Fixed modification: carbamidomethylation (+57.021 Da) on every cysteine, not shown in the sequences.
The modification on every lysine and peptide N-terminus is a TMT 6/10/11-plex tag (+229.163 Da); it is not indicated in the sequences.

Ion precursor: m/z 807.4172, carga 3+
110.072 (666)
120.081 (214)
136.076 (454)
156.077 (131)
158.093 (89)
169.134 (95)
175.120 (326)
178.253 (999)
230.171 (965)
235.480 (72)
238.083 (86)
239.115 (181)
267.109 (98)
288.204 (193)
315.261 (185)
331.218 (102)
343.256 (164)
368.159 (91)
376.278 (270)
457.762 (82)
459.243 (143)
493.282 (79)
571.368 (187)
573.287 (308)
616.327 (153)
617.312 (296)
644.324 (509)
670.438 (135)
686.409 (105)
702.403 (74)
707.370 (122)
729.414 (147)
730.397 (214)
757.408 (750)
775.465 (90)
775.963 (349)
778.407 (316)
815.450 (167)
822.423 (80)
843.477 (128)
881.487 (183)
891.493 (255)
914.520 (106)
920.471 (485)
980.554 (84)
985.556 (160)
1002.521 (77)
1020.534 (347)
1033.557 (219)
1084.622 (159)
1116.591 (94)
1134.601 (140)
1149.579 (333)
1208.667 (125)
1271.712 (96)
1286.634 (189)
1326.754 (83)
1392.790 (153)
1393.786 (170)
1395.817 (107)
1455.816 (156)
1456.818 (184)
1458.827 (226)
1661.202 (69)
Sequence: NDNAIYLTHEELASLSGSTR
Conf.: near certain
Mods: only the fixed ones | Chemical formula: C100[13C]4H167N28[15N]O37 | Calculated monoisotopic mass: 2419.2182 Da | Organism: Desulfitobacterium hafniense
Interpreted peaks:
mz,ion
175.120,y1
707.370,y7
778.407,y8
891.493,y9
1020.534,y10
1149.579,y11
1286.634,y12
459.243,b2
573.287,b3
644.324,b4
757.408,b5
920.471,b6
1033.557,b7
1134.601,b8
158.093,y1-NH3
1002.521,y10-H2O
1116.591,b8-H2O
616.327,a4
729.414,a5
239.115,internal TH
267.109,internal HE
368.159,internal THE
110.072,imm H
136.076,imm Y
230.171,intact tag

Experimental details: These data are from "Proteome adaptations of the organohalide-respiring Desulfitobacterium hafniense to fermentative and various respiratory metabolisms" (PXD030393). Material from Desulfitobacterium hafniense DCB-2 was analysed. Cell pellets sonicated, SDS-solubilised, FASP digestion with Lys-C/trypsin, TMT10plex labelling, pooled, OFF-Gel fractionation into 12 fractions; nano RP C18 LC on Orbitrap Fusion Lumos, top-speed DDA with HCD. Sample conditions: strain: DCB-2; material: cells; extract: OFF-Gel peptide fraction; fraction: 02. Proteolysis was carried out with trypsin. The peptide ions were fragmented by HCD; the mass spectrometer was Orbitrap Fusion Lumos.